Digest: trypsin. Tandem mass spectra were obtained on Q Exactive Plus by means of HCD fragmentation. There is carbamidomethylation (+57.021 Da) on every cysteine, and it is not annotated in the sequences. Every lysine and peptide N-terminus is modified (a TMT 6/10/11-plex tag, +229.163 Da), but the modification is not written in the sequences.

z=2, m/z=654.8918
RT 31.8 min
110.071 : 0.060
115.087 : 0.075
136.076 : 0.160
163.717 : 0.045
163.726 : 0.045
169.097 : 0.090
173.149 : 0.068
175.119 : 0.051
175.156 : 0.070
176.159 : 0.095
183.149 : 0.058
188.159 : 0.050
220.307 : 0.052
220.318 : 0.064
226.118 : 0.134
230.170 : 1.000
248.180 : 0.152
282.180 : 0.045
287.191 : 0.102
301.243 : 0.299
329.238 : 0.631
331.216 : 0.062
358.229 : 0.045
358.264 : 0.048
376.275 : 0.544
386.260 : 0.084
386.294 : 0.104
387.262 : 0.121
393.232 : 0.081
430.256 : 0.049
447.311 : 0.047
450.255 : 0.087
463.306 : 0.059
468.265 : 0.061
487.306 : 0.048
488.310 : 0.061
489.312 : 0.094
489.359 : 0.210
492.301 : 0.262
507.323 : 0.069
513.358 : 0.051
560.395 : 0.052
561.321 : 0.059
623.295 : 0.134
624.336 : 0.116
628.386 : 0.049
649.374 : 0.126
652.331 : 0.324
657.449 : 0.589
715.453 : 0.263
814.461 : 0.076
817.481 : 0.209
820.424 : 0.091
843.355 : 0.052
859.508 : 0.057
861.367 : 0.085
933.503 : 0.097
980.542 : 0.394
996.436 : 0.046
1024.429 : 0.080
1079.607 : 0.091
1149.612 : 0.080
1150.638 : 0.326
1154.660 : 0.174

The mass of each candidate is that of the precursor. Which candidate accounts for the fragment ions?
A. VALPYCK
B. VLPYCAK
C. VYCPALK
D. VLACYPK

Final answer: C, VYCPALK. Matched b and y fragment ions: 5 for A, 5 for B, 11 for C and 5 for D.

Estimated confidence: almost certain, 99%
Peak labels:
230.170 intact tag
329.238 b1+
657.449 y4+
376.275 y1+
980.542 y6+
652.331 b3+
301.243 a1+
492.301 b2+
489.359 y2+
817.481 y5+
136.076 Imm-Y
624.336 a3+
933.503 b6+
820.424 b5+
169.097 int(PA)
560.395 y3+
358.264 y1-H2O+
282.180 int(PAL)